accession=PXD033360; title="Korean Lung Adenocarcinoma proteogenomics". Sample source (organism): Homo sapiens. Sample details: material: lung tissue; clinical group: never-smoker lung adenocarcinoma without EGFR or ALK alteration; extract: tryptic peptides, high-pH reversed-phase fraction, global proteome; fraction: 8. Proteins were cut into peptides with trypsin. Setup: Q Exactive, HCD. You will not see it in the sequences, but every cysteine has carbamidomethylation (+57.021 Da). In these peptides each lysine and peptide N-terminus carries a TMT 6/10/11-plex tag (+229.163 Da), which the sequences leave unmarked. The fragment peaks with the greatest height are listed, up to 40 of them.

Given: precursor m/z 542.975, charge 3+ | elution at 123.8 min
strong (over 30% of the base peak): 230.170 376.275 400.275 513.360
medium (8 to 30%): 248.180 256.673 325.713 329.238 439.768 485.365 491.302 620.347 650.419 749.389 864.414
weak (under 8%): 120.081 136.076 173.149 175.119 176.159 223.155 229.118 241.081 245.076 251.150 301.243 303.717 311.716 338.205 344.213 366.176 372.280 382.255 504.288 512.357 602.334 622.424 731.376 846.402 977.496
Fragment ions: 513.360 is b3; 400.275 is b2; 376.275 is y1; 230.170 is tag ion; 325.713 is b4 2+; 864.414 is y5; 439.768 is b6 2+; 749.389 is y4; 650.419 is b4; 329.238 is b1; 491.302 is y2; 620.347 is y3; 485.365 is a3; 977.496 is y6; 622.424 is a4; 731.376 is y4-H2O; 301.243 is a1; 372.280 is a2; 602.334 is y3-H2O; 229.118 is internal LD; 223.155 is internal LH-CO; 251.150 is internal LH; 366.176 is internal HLD; 245.076 is internal DE; 504.288 is b7 2+; 846.402 is y5-H2O; 382.255 is b5 2+
Likeliest peptide: VALHLDEEDK
P(correct): 0.99
Mods: only the fixed ones; Chemical formula: C66[13C]8H121N15[15N]2O23; Monoisotopic mass: 1625.9030 Da; Matched intensity: 87%; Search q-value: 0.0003; Source protein: Kynureninase (KYNU, Q16719)